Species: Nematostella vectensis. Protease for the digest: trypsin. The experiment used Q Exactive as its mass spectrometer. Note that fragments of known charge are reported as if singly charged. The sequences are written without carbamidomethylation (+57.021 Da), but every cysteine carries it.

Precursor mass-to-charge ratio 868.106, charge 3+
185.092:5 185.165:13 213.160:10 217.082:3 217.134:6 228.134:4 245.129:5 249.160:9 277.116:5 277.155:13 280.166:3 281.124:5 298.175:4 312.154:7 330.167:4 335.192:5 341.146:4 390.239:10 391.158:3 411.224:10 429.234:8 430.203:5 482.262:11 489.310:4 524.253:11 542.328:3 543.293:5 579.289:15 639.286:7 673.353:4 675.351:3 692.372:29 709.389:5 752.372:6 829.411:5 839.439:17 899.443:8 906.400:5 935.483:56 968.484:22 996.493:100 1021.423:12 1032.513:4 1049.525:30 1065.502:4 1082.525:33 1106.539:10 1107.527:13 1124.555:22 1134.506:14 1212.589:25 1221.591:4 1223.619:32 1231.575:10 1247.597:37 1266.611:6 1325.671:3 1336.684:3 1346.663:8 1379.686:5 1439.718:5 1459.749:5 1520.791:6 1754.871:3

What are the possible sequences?
HVDNILFENPSIVQPFLDYWR
ID confidence: 99%

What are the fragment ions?
996.493 (y7), 1082.525 (b9), 1223.619 (y9), 692.372 (b6), 1124.555 (y8), 968.484 (b8), 839.439 (b7), 579.289 (b5), 185.165 (IV-CO internal), 1107.527 (y8-NH3), 213.160 (IV internal), 1106.539 (y8-H2O), 899.443 (y6), 639.286 (y4), 752.372 (y5), 1266.611 (b11), 1520.791 (y12), 217.134 (PF-CO internal), 277.116 (FE internal), 1379.686 (b12), 245.129 (PF internal), 185.092 (PS internal), 228.134 (NI internal), 341.146 (ENP internal), 298.175 (PSI internal), 1065.502 (b9-NH3), 391.158 (FEN internal), 280.166 (PSI-H2O internal), 675.351 (b6-NH3)

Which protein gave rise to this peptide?
Nuclear protein localization protein 4 homolog (NEMVEDRAFT_v1g176363, A7T2C7), residues 218 to 238; number of other genes with the same peptide: 1.

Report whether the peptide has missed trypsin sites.
Missed sites: 0.

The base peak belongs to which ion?
m/z 996.493, ion y7, the last 7 residues (PFLDYWR), charge 1+.